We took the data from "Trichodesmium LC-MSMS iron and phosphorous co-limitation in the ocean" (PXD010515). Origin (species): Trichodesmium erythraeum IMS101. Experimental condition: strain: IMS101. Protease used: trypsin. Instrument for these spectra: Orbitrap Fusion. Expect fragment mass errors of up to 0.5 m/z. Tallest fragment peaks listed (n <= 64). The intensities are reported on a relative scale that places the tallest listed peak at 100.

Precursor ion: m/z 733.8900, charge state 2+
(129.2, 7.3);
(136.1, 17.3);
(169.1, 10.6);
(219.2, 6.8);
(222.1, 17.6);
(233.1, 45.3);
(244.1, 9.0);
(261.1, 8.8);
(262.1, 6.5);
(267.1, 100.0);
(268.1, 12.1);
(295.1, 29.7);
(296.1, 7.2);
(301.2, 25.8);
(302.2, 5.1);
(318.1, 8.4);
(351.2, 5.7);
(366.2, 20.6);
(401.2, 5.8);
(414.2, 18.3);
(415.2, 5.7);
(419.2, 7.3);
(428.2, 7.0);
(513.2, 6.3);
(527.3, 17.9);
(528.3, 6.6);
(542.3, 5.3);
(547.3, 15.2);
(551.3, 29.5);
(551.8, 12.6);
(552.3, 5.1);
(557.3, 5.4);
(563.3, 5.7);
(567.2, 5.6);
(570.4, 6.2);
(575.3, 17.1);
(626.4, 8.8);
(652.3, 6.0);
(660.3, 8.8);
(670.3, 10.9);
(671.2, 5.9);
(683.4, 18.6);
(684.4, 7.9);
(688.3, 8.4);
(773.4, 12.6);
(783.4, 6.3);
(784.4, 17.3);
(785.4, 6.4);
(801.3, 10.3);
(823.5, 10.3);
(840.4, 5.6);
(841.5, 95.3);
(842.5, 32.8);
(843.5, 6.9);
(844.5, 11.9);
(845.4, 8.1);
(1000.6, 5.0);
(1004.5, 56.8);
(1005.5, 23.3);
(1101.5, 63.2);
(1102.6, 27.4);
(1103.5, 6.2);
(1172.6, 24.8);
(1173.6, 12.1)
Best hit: MYAPYGTGVLIGPK
Match confidence: confident, 99%
Alternatives: n/a
Modifications: none
Chemical formula: C69H107N15O18S
Monoisotopic mass: 1465.7639 Da
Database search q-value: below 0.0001
Order taken from the database: M1-Y2, P13-K14
Ions assigned:
129.2 → y1-H2O
136.1 → imm Y
244.1 → y2
267.1 → a2
295.1 → b2
301.2 → y3
366.2 → b3
414.2 → y4
415.2 → y4 iso1
527.3 → y5
528.3 → y5 iso1
542.3 → y11-H2O 2+
551.3 → y11 2+
626.4 → y6
683.4 → y7
684.4 → y7 iso1
784.4 → y8
785.4 → y8 iso1
823.5 → y9-H2O
841.5 → y9
842.5 → y9 iso1
1004.5 → y10
1005.5 → y10 iso1
1101.5 → y11
1102.6 → y11 iso1
1172.6 → y12
1173.6 → y12 iso1